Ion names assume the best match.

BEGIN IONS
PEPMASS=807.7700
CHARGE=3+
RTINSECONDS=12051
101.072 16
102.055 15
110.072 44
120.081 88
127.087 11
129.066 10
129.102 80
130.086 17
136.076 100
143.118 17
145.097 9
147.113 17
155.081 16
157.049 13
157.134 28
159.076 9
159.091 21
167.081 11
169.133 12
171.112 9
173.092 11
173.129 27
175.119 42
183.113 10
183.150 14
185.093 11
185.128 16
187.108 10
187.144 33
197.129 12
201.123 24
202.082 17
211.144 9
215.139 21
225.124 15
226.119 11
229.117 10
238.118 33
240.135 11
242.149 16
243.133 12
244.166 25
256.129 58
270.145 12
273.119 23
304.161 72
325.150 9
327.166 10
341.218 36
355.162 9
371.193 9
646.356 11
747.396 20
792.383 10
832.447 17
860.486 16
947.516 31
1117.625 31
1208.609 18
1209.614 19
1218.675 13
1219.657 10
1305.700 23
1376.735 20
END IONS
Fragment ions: 102.055 = imm(E), 145.097 = a2, 155.081 = b2-18, 173.092 = b2, 175.119 = y1, 256.129 = b3-18, 273.119 = int. SNA, 304.161 = y2, 646.356 = y5, 747.396 = y6, 832.447 = y16^2+, 860.486 = y7, 947.516 = y8, 1117.625 = y10, 1218.675 = y11, 1305.700 = y12, 1376.735 = y13
Peptide candidates:
- ATTLSNAVSSLASTGLSLTKVDER [0.99]
PTMs: none | Theoretical neutral mass: 2420.2758 Da | Error: +5.1 ppm | Share of listed intensity explained: 30% | Bond coverage: 12 of 23 | Protein's organism: Homo sapiens | Neutral mass: 2420.288 Da

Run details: Origin (species): Homo sapiens. The sample: material: primary fibroblasts; treatment: interleukin 1-beta; extract: cytoplasmic fraction; method: Q Exactive, data-dependent, label-free. The enzyme used for digestion was trypsin. Ion dissociation was performed by HCD.